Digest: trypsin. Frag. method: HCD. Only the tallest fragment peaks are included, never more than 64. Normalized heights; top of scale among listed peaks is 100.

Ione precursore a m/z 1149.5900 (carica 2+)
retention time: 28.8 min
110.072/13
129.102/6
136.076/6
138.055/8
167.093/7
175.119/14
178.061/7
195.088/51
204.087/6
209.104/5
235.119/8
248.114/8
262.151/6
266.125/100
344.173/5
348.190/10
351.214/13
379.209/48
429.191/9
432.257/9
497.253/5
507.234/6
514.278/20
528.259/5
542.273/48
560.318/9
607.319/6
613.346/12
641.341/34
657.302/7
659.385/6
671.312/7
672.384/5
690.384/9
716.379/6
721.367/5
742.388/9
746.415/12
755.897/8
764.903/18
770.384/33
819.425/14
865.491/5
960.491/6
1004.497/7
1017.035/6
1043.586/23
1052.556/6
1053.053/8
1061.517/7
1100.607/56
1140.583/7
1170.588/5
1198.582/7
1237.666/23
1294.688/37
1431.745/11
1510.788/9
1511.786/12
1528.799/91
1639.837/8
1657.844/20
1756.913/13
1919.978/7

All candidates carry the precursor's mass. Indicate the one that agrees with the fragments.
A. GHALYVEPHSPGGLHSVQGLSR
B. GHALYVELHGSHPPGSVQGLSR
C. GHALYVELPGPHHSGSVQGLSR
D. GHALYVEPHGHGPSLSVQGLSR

Option D, GHALYVEPHGHGPSLSVQGLSR.

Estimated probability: 0.99
Peak annotations: 110.072 -> H immonium | 136.076 -> Y immonium | 167.093 -> a2 | 175.119 -> y1 | 195.088 -> b2 | 209.104 -> int. HA | 235.119 -> int. PH | 248.114 -> b3-H2O | 262.151 -> y2 | 266.125 -> b3 | 348.190 -> int. ALY | 351.214 -> a4 | 379.209 -> b4 | 432.257 -> y4 | 514.278 -> a5 | 542.273 -> b5 | 560.318 -> y5 | 613.346 -> a6 | 641.341 -> b6 | 659.385 -> y6 | 716.379 -> y14++ | 742.388 -> a7 | 746.415 -> y7 | 755.897 -> y15-H2O++ | 764.903 -> y15++ | 770.384 -> b7 | 960.491 -> y18++ | 1004.497 -> b9 | 1017.035 -> y19++ | 1043.586 -> y10 | 1052.556 -> y20++ | 1053.053 -> y20++ 13C | 1061.517 -> b10 | 1100.607 -> y11 | 1140.583 -> parent-H2O++ | 1170.588 -> a11 | 1198.582 -> b11 | 1237.666 -> y12 | 1294.688 -> y13 | 1431.745 -> y14 | 1510.788 -> y15-H2O | 1511.786 -> y15-NH3 | 1528.799 -> y15 | 1639.837 -> y16-H2O | 1657.844 -> y16 | 1756.913 -> y17 | 1919.978 -> y18